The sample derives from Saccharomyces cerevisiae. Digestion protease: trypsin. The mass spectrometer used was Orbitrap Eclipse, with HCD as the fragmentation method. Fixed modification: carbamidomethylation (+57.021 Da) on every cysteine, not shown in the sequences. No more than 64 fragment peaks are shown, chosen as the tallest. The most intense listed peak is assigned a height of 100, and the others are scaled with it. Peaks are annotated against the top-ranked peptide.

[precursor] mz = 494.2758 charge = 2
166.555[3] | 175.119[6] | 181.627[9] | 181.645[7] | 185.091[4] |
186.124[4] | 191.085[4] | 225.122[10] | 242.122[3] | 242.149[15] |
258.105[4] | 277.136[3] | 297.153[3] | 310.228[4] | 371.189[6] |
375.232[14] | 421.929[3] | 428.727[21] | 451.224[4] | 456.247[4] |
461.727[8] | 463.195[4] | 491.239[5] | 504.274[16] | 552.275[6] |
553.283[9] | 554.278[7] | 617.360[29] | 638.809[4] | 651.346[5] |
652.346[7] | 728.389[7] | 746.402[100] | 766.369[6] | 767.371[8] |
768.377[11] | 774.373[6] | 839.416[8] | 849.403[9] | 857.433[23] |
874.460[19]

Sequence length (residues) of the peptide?
Its length is 8 residues.

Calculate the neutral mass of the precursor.
Evaluating 2 × (m/z − 1.00728) gives 986.537 Da.

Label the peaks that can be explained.
  175.12 y1
  375.23 y3
  504.27 y4
  617.36 y5
  746.40 y6
  874.46 y7
  242.15 b2
  371.19 b3
  728.39 y6-H2O
  857.43 y7-NH3
  428.73 y7-H2O++
  225.12 b2-NH3
  258.11 int QE

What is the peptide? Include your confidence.
IQEIESIR, 0.99

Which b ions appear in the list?
b2 and b3.

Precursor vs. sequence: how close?
The error is -2.6 ppm, given a calculated m/z of 494.2771.

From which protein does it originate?
Protein MLP2 (MLP2, P40457), residues 798 to 805.